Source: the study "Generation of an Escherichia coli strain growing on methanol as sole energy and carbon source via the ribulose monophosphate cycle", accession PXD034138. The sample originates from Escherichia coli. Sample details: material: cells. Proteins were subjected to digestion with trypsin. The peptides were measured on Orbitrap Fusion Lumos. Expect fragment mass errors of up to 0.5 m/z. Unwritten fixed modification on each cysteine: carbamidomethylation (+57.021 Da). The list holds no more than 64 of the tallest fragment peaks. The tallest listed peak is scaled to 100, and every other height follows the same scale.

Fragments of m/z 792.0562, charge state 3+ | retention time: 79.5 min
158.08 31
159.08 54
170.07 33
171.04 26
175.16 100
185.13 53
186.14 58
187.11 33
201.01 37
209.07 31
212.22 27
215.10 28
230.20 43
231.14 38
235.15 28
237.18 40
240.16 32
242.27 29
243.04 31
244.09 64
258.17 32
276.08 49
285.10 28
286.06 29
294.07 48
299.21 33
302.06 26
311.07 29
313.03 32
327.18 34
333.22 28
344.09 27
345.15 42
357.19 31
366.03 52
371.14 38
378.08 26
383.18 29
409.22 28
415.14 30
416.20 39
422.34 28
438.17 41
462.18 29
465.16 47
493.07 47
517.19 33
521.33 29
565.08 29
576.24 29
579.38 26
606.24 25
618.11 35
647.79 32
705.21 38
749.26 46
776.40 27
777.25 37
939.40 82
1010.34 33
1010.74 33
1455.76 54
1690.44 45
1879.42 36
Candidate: [Carbamyl]-GKHVGVLQGSTQEAYANETWR (prob. 0.80)
Measured neutral mass: 2373.147 Da
Peak annotations:
175.16 → y1 +R
462.18 → y3 +TW
705.21 → y5 +NE
776.40 → y6 +A
939.40 → y7 +Y
1010.34 → y8 +A
1455.76 → y12
366.03 → b3 +[Carbamyl]-GKH
465.16 → b4 +V
311.07 → b6^2+ +GV
618.11 → b12^2+
344.09 → y2-NH3
212.22 → b2-NH3
201.01 → a2
159.08 → imm. W